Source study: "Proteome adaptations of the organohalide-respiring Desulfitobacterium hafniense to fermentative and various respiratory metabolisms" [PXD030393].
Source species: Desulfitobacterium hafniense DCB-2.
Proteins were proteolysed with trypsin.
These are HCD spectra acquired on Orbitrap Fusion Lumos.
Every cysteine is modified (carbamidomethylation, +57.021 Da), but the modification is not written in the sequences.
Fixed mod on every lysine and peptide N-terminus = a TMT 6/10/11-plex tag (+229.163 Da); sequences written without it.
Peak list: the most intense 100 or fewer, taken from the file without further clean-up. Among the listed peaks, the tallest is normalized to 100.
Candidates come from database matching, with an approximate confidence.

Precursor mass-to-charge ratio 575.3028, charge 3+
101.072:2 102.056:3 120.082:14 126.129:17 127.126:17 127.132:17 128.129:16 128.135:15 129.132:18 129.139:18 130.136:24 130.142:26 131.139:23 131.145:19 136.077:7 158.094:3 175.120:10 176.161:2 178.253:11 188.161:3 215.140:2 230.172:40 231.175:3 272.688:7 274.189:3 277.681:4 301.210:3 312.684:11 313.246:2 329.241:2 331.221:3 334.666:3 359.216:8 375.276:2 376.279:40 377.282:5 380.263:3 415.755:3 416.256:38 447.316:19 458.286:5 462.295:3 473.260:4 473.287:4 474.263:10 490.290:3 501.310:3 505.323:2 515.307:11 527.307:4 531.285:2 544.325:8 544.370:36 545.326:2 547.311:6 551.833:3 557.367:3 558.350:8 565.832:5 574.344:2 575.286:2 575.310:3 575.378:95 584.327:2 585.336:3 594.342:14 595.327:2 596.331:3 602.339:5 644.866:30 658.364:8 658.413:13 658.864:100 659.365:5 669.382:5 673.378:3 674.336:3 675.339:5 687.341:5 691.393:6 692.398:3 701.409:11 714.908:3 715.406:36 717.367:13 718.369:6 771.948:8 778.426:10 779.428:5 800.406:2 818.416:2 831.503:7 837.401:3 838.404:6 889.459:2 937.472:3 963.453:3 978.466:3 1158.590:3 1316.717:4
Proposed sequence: EVGSDTQSFANALR - 99%
Mods: only the fixed ones; Mass error: +7.3 ppm; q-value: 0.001; Source protein: Twitching motility protein (Dhaf_3527, B8FQ84); Taxon: Desulfitobacterium hafniense; Order not fixed by the main ion series: N11-L13
Peak labels:
175.120 y1 +R
473.287 y4 +NAL
544.325 y5 +A
691.393 y6 +F
778.426 y7 +S
359.216 b1 +E
458.286 b2 +V
515.307 b3 +G
602.339 b4 +S
717.367 b5 +D
818.416 b6 +T
158.094 y1-17
889.459 y8-17
674.336 y13-18^2+
584.327 b4-18
800.406 b6-18
331.221 a1
574.344 a4
101.072 immonium Q
102.056 immonium E
120.082 immonium F
230.172 whole tag
126.129 tag reporter
127.126 tag reporter
127.132 tag reporter
128.129 tag reporter
128.135 tag reporter
129.132 tag reporter
129.139 tag reporter
130.136 tag reporter
130.142 tag reporter
131.139 tag reporter
131.145 tag reporter
231.175 whole tag isotope
545.326 y5 isotope
692.398 y6 isotope
718.369 b5 isotope
779.428 y7 isotope